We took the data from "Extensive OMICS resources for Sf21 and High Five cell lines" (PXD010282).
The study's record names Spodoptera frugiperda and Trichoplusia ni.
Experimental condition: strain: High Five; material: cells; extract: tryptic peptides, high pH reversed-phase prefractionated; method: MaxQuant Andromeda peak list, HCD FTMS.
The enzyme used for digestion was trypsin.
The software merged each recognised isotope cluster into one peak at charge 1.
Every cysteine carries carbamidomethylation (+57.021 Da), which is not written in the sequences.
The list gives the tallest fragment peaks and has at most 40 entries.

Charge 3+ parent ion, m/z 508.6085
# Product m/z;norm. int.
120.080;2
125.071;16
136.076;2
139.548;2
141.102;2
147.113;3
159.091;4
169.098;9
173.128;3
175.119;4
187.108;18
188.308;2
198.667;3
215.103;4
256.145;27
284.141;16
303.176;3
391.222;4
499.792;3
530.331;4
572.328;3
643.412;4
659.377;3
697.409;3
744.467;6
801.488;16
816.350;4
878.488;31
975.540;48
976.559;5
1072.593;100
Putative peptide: PWPAPPPHVIEQR - very high, 99%
Mods: none; Calculated mass: 1522.8045 Da; Precursor mass error: -0.5 ppm; Intensity explained: 71%; From protein: Ankyrin repeat domain-containing protein 13D (LOC113499069, A0A7E5W3M9); Protein's organism: Trichoplusia ni; Precursor neutral mass: 1522.804 Da
Fragment ions:
- y1, 175.119
- y2, 303.176
- y6^2+, 391.222
- y7, 878.488
- y8, 975.540
- y9, 1072.593
- y10^2+, 572.328
- b2, 284.141
- a2, 256.145
- int. PA-CO, 141.102
- int. PA, 169.098
- immonium W, 159.091